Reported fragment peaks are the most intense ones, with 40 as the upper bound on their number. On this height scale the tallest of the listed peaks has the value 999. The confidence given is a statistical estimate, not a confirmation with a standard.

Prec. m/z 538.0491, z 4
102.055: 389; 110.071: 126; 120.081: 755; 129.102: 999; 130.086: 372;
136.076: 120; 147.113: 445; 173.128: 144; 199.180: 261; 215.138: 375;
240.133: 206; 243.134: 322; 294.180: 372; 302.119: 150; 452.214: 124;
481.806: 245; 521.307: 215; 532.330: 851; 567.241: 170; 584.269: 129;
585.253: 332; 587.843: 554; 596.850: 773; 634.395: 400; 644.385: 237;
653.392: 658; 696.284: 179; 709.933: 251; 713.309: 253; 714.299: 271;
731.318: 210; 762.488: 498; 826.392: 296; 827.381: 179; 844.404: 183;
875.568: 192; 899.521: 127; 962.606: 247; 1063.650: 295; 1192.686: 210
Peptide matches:
1. QKTEDELLETSLKLNLFK, probability 0.99
Mods: none
Precursor mass error: -0.2 ppm
Matched intensity: 89%
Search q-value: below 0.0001
Source protein: Carboxylesterase 1D (Ces1d, Q8VCT4)
Residues: 287-304
Taxon: Mus musculus
Neutral mass: 2148.167 Da
Peak identities: y1 at 147.113, y2 at 294.180, y4 at 521.307, y5 at 634.395, y6 at 762.488, y7 at 875.568, y8 at 962.606, y8++ at 481.806, y9 at 1063.650, y9++ at 532.330, y10 at 1192.686, y10++ at 596.850, y11++ at 653.392, y12++ at 709.933, b6 at 731.318, b7 at 844.404, y1-H2O at 129.102, y1-NH3 at 130.086, y10-H2O++ at 587.843, y11-H2O++ at 644.385, b2-NH3 at 240.133, b2-H2O++ at 120.081, b5-H2O at 584.269, b5-NH3 at 585.253, b6-H2O at 713.309, b6-NH3 at 714.299, b7-H2O at 826.392, b7-NH3 at 827.381, internal-EL-CO at 215.138, internal-EL at 243.134, immonium E at 102.055

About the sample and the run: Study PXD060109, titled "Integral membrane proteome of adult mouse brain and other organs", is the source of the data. The sample is from Mus musculus. Conditions of this sample: genotype: wild type; material: lung; extract: integral membrane fraction (carbonate-extracted); time: adult. Protein digestion was performed with trypsin.